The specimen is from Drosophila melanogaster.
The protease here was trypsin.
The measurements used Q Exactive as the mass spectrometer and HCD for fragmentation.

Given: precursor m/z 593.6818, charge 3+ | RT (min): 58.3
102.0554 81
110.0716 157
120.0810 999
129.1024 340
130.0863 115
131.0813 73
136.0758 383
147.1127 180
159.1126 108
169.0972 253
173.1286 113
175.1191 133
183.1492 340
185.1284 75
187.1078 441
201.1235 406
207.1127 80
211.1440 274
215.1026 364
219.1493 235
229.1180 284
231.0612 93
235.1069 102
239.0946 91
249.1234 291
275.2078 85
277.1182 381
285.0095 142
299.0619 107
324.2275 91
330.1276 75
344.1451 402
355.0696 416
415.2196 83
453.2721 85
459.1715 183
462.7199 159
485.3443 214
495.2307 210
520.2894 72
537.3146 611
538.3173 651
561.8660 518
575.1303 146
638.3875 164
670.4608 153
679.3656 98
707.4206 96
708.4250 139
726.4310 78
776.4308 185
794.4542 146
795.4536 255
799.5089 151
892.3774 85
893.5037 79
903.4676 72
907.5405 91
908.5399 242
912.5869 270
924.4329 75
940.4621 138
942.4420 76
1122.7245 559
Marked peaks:
ion	m/z
y1	147.1127
y2	275.2078
y4	485.3443
y6	670.4608
y7	799.5089
y8	912.5869
y10	1122.7245
y10++	561.8660
y13++	726.4310
b2	215.1026
y1-H2O	129.1024
y1-NH3	130.0863
a2	187.1078
PIL internal	324.2275
DDV internal	330.1276
DID internal	344.1451
PILE internal	453.2721
DIDD internal	459.1715
PILEGK internal	638.3875
E immonium	102.0554
Potential peptides: {"VDIDDVPILEGKPIKK": "confident, 99%"}
Modifications: none
Molecular formula: C81H139N19O25
Error: +2.6 ppm
Bond coverage: 9 of 15
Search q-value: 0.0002
Observed mass: 1778.024 Da